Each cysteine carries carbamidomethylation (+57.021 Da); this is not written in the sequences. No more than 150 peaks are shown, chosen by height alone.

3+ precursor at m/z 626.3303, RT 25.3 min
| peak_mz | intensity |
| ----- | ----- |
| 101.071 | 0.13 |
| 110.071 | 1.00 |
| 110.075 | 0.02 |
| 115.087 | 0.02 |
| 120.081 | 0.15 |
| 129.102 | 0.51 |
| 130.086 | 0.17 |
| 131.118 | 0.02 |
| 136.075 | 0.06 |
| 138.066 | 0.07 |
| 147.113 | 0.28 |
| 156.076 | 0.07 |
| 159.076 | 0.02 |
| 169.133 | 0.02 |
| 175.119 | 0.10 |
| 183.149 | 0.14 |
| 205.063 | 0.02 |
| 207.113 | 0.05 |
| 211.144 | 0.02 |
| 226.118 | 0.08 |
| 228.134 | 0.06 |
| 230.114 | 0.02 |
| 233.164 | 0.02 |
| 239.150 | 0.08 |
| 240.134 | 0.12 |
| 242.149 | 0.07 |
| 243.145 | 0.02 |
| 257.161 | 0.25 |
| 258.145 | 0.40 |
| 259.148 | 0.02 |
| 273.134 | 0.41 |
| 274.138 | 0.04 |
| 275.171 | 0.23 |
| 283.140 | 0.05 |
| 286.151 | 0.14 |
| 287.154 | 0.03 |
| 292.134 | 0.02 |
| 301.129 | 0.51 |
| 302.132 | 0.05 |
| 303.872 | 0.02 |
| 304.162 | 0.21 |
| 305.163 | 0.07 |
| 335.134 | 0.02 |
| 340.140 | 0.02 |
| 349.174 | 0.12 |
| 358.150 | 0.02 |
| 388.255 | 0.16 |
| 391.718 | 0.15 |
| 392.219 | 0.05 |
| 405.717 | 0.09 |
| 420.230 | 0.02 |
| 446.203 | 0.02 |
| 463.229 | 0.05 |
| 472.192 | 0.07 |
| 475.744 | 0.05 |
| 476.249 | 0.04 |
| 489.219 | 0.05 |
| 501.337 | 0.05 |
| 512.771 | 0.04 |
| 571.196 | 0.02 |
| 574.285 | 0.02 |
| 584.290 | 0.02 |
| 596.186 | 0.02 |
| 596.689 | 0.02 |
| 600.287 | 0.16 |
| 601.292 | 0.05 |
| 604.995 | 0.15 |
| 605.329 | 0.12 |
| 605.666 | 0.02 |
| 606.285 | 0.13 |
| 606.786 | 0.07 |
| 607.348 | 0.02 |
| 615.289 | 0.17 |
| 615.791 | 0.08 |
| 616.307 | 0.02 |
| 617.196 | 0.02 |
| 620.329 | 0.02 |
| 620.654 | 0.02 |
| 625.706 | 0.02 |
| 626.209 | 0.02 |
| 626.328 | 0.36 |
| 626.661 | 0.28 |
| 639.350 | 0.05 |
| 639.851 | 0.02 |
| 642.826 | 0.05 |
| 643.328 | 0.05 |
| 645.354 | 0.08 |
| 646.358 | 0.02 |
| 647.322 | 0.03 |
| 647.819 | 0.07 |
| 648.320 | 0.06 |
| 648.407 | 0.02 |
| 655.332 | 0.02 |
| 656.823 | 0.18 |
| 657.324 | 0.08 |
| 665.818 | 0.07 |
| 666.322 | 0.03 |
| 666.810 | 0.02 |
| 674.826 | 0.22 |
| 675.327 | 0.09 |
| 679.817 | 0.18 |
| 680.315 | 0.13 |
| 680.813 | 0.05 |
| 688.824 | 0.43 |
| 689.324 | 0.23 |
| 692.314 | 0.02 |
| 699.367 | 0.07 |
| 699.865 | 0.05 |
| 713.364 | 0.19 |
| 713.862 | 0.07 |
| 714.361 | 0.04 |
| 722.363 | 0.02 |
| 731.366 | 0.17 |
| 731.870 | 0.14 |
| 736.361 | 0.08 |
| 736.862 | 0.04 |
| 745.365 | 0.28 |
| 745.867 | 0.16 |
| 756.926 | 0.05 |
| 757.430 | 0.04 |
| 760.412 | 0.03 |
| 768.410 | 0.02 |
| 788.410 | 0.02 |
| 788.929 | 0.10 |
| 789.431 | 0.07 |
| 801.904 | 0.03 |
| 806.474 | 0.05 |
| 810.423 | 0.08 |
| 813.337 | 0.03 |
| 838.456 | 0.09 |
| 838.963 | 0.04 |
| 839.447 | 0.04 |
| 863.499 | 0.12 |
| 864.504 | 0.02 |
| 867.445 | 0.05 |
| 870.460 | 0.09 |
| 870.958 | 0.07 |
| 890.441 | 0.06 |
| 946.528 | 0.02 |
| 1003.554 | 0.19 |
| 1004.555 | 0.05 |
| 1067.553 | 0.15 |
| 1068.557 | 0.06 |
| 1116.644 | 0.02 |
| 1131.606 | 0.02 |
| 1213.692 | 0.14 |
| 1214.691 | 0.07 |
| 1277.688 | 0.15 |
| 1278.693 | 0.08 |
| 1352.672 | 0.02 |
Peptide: HYGNKPIGM(+15.99)GGTFIIQK
Conf.: 99%
Modified residues: oxidation on M9
Formula: C85H133N23O23S
Theoretical neutral mass: 1875.9665 Da
Precursor error: +1.3 ppm
Organism: Homo sapiens
Fragment ions: 147.113 [y1] | 275.171 [y2] | 388.255 [y3] | 501.337 [y4] | 648.407 [y5] | 806.474 [y7] | 863.499 [y8] | 1067.553 [y10] | 1277.688 [y12] | 639.350 [y12^2] | 760.412 [y14^2] | 788.929 [y15^2] | 870.460 [y16^2] | 301.129 [b2] | 358.150 [b3] | 472.192 [b4] | 600.287 [b5] | 349.174 [b6^2] | 810.423 [b7] | 405.717 [b7^2] | 867.445 [b8] | 615.289 [b12^2] | 688.824 [b13^2] | 745.365 [b14^2] | 801.904 [b15^2] | 129.102 [y1-H2O] | 130.086 [y1-NH3] | 257.161 [y2-H2O] | 258.145 [y2-NH3] | 946.528 [y9-CH4SO] | 1003.554 [y10-CH4SO] | 1116.644 [y11-CH4SO] | 1213.692 [y12-CH4SO] | 607.348 [y12-CH4SO^2] | 756.926 [y15-CH4SO^2] | 838.456 [y16-CH4SO^2] | 340.140 [b3-H2O] | 292.134 [b5-NH3^2] | 606.285 [b12-H2O^2] | 679.817 [b13-H2O^2] | 736.361 [b14-H2O^2] | 273.134 [a2] | 839.447 [a8] | 604.995 [prec-CH4SO^3] | 620.329 [prec-H2O^3] | 620.654 [prec-NH3^3] | 626.328 [prec^3] | 159.076 [int GT] | 183.149 [int PI-CO] | 205.063 [int GM(+15.99)] | 211.144 [int PI] | 242.149 [int IQ] | 243.145 [int NK] | 335.134 [int YGN] | 463.229 [int YGNK] | 101.071 [immonium Q] | 110.071 [immonium H] | 120.081 [immonium F] | 136.075 [immonium Y] | 259.148 [y2-NH3 iso1] | 274.138 [a2 iso1] | 302.132 [b2 iso1] | 601.292 [b5 iso1] | 605.329 [prec-CH4SO^3 iso1] | 605.666 [prec-CH4SO^3 iso2] | 606.786 [b12-H2O^2 iso1] | 615.791 [b12^2 iso1] | 626.661 [prec^3 iso1] | 639.851 [y12^2 iso1] | 680.315 [b13-H2O^2 iso1] | 680.813 [b13-H2O^2 iso2] | 689.324 [b13^2 iso1] | 736.862 [b14-H2O^2 iso1] | 745.867 [b14^2 iso1] | 757.430 [y15-CH4SO^2 iso1] | 789.431 [y15^2 iso1] | 838.963 [y16-CH4SO^2 iso1] | 864.504 [y8 iso1] | 870.958 [y16^2 iso1] | 1004.555 [y10-CH4SO iso1] | 1068.557 [y10 iso1] | 1214.691 [y12-CH4SO iso1] | 1278.693 [y12 iso1]

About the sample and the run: Origin (species): Homo sapiens. Sample conditions: material: right atrium biopsy; clinical group: mitral valve regurgitation; fraction: 6. Digest: trypsin. Instrument and fragmentation method: Q Exactive, HCD.